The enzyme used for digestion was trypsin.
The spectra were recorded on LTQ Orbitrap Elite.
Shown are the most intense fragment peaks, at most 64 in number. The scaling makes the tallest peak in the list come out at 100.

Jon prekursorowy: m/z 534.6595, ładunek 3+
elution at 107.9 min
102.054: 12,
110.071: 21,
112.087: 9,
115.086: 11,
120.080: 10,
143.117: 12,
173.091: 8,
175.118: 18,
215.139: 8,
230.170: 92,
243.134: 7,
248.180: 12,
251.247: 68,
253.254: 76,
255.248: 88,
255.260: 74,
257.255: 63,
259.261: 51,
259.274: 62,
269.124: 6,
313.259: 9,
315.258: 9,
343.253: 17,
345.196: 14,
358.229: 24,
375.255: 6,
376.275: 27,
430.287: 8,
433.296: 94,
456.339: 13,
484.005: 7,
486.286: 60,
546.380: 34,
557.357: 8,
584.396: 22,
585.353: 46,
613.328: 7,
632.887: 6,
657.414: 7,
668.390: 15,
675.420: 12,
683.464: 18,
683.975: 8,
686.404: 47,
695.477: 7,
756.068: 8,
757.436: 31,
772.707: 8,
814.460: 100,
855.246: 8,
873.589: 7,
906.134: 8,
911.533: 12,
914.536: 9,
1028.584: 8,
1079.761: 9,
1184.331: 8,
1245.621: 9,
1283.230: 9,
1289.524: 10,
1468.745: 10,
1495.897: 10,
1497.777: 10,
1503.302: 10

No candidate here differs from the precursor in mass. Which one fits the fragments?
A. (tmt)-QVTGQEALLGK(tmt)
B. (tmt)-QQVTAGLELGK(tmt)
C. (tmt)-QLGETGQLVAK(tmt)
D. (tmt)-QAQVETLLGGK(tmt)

Candidate B.

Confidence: confident
Labelled peaks:
102.054 → immonium E
230.170 → intact tag
358.229 → b1
376.275 → y1
433.296 → y2
486.286 → b2
546.380 → y3
557.357 → a3
585.353 → b3
657.414 → y4-H2O
668.390 → b4-H2O
675.420 → y4
686.404 → b4
757.436 → b5
814.460 → b6